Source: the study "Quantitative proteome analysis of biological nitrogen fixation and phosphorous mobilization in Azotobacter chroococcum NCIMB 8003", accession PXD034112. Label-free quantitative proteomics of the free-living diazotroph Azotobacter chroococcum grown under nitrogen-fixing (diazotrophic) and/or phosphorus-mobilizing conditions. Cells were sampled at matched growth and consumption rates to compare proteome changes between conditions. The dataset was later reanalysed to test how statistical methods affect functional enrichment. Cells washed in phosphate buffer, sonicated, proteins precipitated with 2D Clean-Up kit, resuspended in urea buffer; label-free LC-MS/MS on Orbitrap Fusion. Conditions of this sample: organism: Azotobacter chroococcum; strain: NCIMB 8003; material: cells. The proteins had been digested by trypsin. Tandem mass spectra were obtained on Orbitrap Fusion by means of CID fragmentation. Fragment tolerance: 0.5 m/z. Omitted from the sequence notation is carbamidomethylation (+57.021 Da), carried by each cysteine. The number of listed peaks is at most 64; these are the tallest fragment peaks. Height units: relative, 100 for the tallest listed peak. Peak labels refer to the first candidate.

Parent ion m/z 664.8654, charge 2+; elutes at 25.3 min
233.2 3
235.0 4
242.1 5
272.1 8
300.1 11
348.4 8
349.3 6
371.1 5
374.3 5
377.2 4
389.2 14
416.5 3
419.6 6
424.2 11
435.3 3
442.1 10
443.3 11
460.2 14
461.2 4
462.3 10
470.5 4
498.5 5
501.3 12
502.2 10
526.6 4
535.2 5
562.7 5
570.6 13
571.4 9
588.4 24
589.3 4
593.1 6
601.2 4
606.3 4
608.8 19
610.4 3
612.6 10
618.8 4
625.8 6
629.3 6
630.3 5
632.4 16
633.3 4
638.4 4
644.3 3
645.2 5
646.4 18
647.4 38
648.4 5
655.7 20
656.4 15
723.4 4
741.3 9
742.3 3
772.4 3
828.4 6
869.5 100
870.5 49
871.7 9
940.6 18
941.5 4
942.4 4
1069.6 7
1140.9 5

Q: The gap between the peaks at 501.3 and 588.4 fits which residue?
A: The step is 87.1; serine (S) has residue mass 87.0 and matches it.

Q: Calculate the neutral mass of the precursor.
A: First m/z − 1.00728, then × 2: 1327.716 Da.

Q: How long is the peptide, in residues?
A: 13 residues long.

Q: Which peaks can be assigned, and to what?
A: 501.3 y4 | 588.4 y5 | 772.4 y7 | 869.5 y8 | 435.3 y8 2+ | 940.6 y9 | 1069.6 y10 | 389.2 b4 | 460.2 b5 | 741.3 b8 | 828.4 b9 | 612.6 y12-H2O 2+ | 242.1 b3-H2O | 371.1 b4-H2O | 442.1 b5-H2O | 610.4 b7-H2O | 723.4 b8-H2O | 655.7 p-H2O 2+ | 461.2 b5 isotope | 589.3 y5 isotope | 742.3 b8 isotope | 870.5 y8 isotope | 941.5 y9 isotope

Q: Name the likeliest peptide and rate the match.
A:
1) STAEAPALSPKEK (99%)

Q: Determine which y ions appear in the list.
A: y4, y5, y7, y8, y9 and y10.

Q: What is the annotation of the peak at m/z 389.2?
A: m/z: 389.2 | Ion: b4 | Description: the first 4 residues (STAE), charge 1+